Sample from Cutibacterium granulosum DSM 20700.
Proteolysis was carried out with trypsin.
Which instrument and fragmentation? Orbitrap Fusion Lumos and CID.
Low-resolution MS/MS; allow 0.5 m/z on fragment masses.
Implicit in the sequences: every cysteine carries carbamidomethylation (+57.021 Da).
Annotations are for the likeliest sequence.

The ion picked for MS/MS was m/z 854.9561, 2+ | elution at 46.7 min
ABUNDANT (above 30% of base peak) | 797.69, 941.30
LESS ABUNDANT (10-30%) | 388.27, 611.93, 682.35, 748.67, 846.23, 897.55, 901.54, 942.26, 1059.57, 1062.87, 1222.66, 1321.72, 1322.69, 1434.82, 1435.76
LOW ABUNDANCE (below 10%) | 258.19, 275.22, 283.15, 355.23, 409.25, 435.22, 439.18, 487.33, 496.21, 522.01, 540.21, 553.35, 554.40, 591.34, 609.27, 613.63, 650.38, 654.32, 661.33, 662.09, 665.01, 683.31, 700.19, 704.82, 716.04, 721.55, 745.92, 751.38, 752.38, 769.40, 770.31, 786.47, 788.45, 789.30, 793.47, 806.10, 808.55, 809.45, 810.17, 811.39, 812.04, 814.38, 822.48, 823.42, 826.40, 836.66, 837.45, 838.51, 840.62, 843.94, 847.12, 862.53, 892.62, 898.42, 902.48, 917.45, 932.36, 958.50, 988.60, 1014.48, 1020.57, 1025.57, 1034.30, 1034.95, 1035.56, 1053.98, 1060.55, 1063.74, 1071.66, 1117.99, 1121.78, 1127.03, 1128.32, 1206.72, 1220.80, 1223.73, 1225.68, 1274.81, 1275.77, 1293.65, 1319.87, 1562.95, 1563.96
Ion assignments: 275.22 -> y2 | 388.27 -> y3 | 487.33 -> y4 | 650.38 -> y5 | 721.55 -> y6 | 808.55 -> y7 | 1274.81 -> y11 | 797.69 -> y13^2 | 435.22 -> b3 | 788.45 -> b6 | 901.54 -> b7 | 988.60 -> b8 | 1059.57 -> b9 | 1222.66 -> b10 | 611.93 -> b10^2 | 1321.72 -> b11 | 1434.82 -> b12 | 1562.95 -> b13 | 258.19 -> y2-NH3 | 846.23 -> precursor-H2O^2 | 809.45 -> y7 iso1 | 902.48 -> b7 iso1 | 1060.55 -> b9 iso1 | 1223.73 -> b10 iso1 | 1275.77 -> y11 iso1 | 1322.69 -> b11 iso1 | 1435.76 -> b12 iso1 | 1563.96 -> b13 iso1
Putative peptide: DYRPQQISAYVLQK (prob. 0.99)
PTMs: none | Monoisotopic mass: 1707.8944 Da | Mass error: +1.9 ppm | Cleavages seen: 10 of 13 | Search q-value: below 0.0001 | Taxon: Cutibacterium granulosum | Observed mass: 1707.898 Da | Stretches of unproven order: Y2-R3, P4-Q6